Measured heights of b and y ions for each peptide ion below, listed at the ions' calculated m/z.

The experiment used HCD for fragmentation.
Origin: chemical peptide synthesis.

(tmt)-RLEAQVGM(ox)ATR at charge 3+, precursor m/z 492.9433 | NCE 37
175.119 88 y1
193.639 18 b1++
250.181 4 b2++
276.167 14 y2
314.703 53 b3++
347.204 41 y3
350.221 22 b4++
386.271 8 b1
414.250 100 b5++
463.785 30 b6++
492.295 78 b7++
494.239 4 y4
551.261 24 y5
565.813 22 b8++
601.332 5 b9++
650.329 11 y6
651.856 5 b10++
699.435 19 b4
827.494 27 b5
983.584 8 b7

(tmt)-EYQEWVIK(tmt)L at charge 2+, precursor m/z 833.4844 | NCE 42
359.213 91 b1
489.360 64 y2
522.276 42 b2
602.444 47 y3
650.335 51 b3
701.512 22 y4
767.937 5 b8++
779.377 100 b4
887.592 13 y5
965.457 65 b5
1016.634 4 y6
1064.525 37 b6
1144.693 4 y7
1177.609 13 b7
1307.756 4 y8

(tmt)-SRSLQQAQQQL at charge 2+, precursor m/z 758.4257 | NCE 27
260.160 8 y2
388.219 6 y3
465.272 4 b6++
473.303 3 b2
516.278 4 y4
564.820 16 b8++
587.315 5 y5
628.849 38 b9++
673.419 3 b4
692.878 100 b10++
715.373 4 y6
801.478 7 b5
929.537 6 b6
1000.574 11 b7
1043.548 2 y9
1128.632 12 b8
1256.691 8 b9

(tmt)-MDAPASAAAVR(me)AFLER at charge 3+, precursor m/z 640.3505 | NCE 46
175.119 98 y1
304.162 7 y2
361.211 18 b1
403.238 1 y6++
417.246 7 y3
476.238 96 b2
488.290 1 y8++
547.275 100 b3
559.327 2 y10++
564.314 10 y4
602.844 1 y11++
635.351 21 y5
642.850 2 b11++
644.328 6 b4
678.369 3 b12++
686.888 7 y13++
715.365 23 b5
722.407 8 y14++
751.903 1 b13++
802.397 13 b6
873.434 8 b7
944.471 6 b8
1355.730 2 b12

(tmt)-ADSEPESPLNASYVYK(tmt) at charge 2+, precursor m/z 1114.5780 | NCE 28
301.207 13 b1
376.276 34 y1
416.234 69 b2
503.266 14 b3
539.339 45 y2
632.309 100 b4
638.407 21 y3
798.927 14 y12++
801.471 11 y4
858.404 32 b6
888.503 17 y5
945.436 33 b7
959.540 11 y6
1073.583 11 y7
1155.573 4 b9
1269.616 13 b10
1283.720 31 y9
1340.653 7 b11
1370.752 18 y10
1427.685 9 b12
1596.847 44 y12
1689.817 8 b14
1812.922 12 y14

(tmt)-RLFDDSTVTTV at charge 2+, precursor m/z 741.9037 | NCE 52
118.086 14 y1
219.134 26 y2
386.271 36 b1
438.742 100 b5++
482.258 8 b6++
499.355 6 b2
532.782 1 b7++
607.330 2 y6
646.424 7 b3
722.357 2 y7
761.451 28 b4
876.478 26 b5
963.510 4 b6

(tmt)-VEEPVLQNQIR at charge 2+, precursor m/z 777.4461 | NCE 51
175.119 60 y1
288.203 9 y2
329.239 69 b1
416.262 5 y3
458.281 81 b2
530.305 4 y4
587.324 100 b3
658.363 3 y5
684.377 44 b4
771.447 3 y6
783.445 25 b5
896.529 3 b6
967.568 5 y8

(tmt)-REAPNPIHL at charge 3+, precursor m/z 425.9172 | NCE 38
132.102 2 y1
193.639 1 b1++
258.161 3 b2++
269.161 15 y2
293.679 8 b3++
342.206 5 b4++
399.227 100 b5++
447.753 45 b6++
504.295 5 b7++
797.447 11 b5

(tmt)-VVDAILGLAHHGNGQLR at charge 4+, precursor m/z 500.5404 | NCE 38
175.119 8 y1
288.203 2 y2
329.239 11 b1
391.207 23 y7++
428.307 8 b2
459.736 19 y8++
473.283 4 y4
495.255 9 y9++
543.334 88 b3
551.797 5 y10++
580.308 36 y11++
587.326 4 y5
614.371 100 b4
636.850 20 y12++
644.347 48 y6
727.455 30 b5
781.406 47 y7
897.561 1 b7
918.465 7 y8
989.502 3 y9

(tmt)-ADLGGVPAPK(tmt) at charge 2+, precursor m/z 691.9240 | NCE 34
301.207 13 b1
376.276 7 y1
416.234 56 b2
473.328 97 y2
529.318 14 b3
544.366 7 y3
586.340 10 b4
641.418 100 y4
643.361 44 b5
740.487 4 y5
742.430 67 b6
797.508 4 y6
839.482 4 b7
854.530 10 y7
910.520 16 b8
967.614 8 y8
1082.641 3 y9

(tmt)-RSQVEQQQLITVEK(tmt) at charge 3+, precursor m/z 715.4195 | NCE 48
193.639 3 b1++
237.155 8 b2++
301.185 19 b3++
350.719 8 b4++
376.276 100 y1
386.271 20 b1
415.240 76 b5++
473.303 19 b2
479.269 57 b6++
505.318 72 y2
543.299 54 b7++
601.362 14 b3
604.387 21 y3
607.328 24 b8++
700.430 9 b4
705.434 40 y4
818.518 11 y5
829.473 35 b5
957.531 19 b6
1085.590 10 b7
1213.649 3 b8